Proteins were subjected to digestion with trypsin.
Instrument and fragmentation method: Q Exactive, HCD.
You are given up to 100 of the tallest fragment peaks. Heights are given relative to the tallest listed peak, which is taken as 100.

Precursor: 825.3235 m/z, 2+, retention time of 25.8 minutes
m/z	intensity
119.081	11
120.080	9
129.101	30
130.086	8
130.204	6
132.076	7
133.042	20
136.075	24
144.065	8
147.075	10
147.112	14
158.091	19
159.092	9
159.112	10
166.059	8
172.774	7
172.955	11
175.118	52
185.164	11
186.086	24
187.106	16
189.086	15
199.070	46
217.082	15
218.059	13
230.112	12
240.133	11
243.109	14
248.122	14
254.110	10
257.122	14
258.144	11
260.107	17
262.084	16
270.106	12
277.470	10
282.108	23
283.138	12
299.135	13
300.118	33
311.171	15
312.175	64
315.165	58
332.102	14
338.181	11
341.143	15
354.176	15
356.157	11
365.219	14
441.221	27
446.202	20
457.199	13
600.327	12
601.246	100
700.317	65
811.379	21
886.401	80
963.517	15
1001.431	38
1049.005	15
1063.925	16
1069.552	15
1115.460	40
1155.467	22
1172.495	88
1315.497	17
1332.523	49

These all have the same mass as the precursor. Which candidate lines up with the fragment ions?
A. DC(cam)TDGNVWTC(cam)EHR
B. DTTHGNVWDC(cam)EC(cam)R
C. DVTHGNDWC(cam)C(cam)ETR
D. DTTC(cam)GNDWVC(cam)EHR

Result: D, DTTC(cam)GNDWVC(cam)EHR.

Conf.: 99%
Identified fragments: y1 175.118 | y2 312.175 | y3 441.221 | y4 601.246 | y5 700.317 | y6 886.401 | y7 1001.431 | y8 1115.460 | y9 1172.495 | y10 1332.523 | b2 217.082 | y1-NH3 158.091 | y9-NH3 1155.467 | y10-NH3 1315.497 | b2-H2O 199.070 | b3-H2O 300.118 | a2 189.086 | int C(cam)G 218.059 | int VC(cam) 260.107 | int TC(cam) 262.084 | int C(cam)GN 332.102 | C(cam) immonium 133.042 | W immonium 159.092